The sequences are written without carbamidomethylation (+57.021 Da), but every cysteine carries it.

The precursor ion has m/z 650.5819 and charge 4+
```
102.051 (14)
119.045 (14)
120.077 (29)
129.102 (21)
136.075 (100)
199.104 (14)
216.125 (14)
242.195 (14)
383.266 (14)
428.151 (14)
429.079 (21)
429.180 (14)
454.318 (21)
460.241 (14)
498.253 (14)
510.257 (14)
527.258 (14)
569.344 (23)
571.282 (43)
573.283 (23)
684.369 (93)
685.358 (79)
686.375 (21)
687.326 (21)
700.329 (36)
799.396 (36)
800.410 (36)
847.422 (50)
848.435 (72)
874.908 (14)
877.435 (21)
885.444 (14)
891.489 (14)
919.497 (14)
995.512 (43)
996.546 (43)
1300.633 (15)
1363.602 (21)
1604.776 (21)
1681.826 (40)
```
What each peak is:
* 120.077 = imm F
* 129.102 = y1-H2O
* 136.075 = imm Y
* 242.195 = a2
* 383.266 = b3
* 454.318 = b4
* 498.253 = y9++
* 569.344 = b5
* 571.282 = y5
* 684.369 = b6
* 700.329 = y6
* 799.396 = y7
* 847.422 = b7
* 995.512 = y9
* 1363.602 = b12
* 1604.776 = b14
* 1681.826 = y15
Likeliest peptide: RLIADDYANDESKIPVVEYFGGK
Estimated probability: 90%
Mods: none | Chemical formula: C117H179N29O38 | Monoisotopic mass: 2598.2966 Da | Precursor error: +0.7 ppm | Observed mass: 2598.298 Da | Residues the ladder does not order: R1-I3, N9-S12, K13-I14, P15-V16, Y19-K23

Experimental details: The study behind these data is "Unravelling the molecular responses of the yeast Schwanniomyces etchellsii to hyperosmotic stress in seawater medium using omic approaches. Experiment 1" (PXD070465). Protease used: trypsin. Acquired on TripleTOF 6600+.